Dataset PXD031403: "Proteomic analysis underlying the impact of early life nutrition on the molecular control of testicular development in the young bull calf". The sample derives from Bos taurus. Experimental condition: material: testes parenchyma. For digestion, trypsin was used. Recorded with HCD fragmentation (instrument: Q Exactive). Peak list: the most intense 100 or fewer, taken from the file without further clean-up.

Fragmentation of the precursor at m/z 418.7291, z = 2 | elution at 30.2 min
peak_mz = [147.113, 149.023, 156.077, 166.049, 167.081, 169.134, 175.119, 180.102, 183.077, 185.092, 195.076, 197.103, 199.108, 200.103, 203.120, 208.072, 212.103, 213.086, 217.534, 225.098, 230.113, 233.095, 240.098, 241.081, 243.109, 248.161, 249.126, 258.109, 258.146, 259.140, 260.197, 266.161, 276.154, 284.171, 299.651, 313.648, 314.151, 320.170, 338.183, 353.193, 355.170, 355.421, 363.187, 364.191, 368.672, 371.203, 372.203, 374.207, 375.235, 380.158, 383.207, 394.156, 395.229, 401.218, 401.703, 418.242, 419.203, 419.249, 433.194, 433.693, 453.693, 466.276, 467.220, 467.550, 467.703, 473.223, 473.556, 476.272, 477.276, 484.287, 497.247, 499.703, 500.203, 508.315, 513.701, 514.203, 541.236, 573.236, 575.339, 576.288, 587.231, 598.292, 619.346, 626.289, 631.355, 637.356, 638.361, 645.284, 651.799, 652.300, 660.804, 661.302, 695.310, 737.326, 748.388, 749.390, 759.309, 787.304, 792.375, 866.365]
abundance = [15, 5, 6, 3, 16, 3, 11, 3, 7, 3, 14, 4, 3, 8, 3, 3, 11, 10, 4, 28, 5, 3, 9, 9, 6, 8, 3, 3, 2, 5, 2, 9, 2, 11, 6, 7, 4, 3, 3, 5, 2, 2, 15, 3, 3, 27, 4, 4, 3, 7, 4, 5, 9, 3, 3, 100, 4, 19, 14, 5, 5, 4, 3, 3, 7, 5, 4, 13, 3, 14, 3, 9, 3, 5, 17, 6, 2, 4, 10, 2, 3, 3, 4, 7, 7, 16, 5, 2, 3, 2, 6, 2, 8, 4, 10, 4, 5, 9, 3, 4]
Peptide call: AQEIFTK, 99%
Mods: none | Bonds covered: 6 of 6 | Protein's organism: Bos taurus | Neutral mass: 835.444 Da | Stretches of unproven order: none
Peak assignments:
* 147.113 = y1
* 183.077 = b2-NH3
* 200.103 = b2
* 248.161 = y2
* 374.207 = y6-H2O^2
* 383.207 = y6^2
* 395.229 = y3
* 508.315 = y4
* 619.346 = y5-H2O
* 637.356 = y5
* 638.361 = y5 iso1
* 748.388 = y6-NH3
* 749.390 = y6-NH3 iso1